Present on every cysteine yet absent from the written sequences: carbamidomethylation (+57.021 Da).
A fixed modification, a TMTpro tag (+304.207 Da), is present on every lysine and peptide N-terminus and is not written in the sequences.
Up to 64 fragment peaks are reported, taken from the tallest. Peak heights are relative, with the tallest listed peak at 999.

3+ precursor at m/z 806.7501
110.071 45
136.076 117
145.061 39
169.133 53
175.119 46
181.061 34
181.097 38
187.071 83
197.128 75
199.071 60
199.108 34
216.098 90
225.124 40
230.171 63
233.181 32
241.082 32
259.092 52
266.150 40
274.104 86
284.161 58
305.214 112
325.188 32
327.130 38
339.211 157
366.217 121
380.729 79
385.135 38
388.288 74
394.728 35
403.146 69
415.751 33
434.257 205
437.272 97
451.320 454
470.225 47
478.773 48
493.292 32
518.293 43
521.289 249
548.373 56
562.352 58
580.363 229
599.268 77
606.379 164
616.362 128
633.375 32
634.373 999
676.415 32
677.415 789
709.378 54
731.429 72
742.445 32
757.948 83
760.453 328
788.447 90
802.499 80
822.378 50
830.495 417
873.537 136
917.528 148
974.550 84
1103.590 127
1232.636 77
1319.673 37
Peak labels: internal-SG = 145.061, internal-PV-CO = 169.133, internal-GE = 187.071, internal-PV = 197.128, internal-SQ = 216.098, internal-EE-H2O = 241.082, internal-EE = 259.092, internal-PVS-H2O = 266.150, internal-SGE = 274.104, internal-PVS = 284.161, tag ion = 305.214, y3++ = 339.211, y4-H3PO4++ = 380.729, internal-SGEE = 403.146, b1 = 434.257, y5-H3PO4++ = 437.272, y1 = 451.320, internal-PVSGE = 470.225, a2 = 493.292, b2 = 521.289, y2-H2O = 562.352, y2 = 580.363, internal-PVSGEE = 599.268, a3 = 606.379, b3-H2O = 616.362, b3 = 634.373, y3 = 677.415, b4 = 731.429, y4-H3PO4 = 760.453, a5 = 802.499, b5 = 830.495, y5-H3PO4 = 873.537, b6 = 917.528, b7 = 974.550, b8 = 1103.590, b9 = 1232.636, b10 = 1319.673
Possible peptides:
  ESLPVSGEESQLT(ph)PEK | 99%
Calculated monoisotopic mass: 2417.2224 Da; Mass error: +2.5 ppm; Matched intensity: 81%; Protein match: A-kinase anchor protein 11 (AKAP11, Q9UKA4); Position in protein: 969-984; Order taken from the database: Q11-T13

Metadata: Derived from Homo sapiens. Recorded for this sample: strain: HEC-50B; material: cells; time: 12 days culture; extract: phosphopeptides (Fe-NTA enrichment); mixed conditions: wild type and MAPK14 knockout, 2D monolayer and 3D spheroid; fraction: 1. The digest was prepared with trypsin. Peptides were fragmented with HCD and the spectra were recorded on Orbitrap Exploris 480.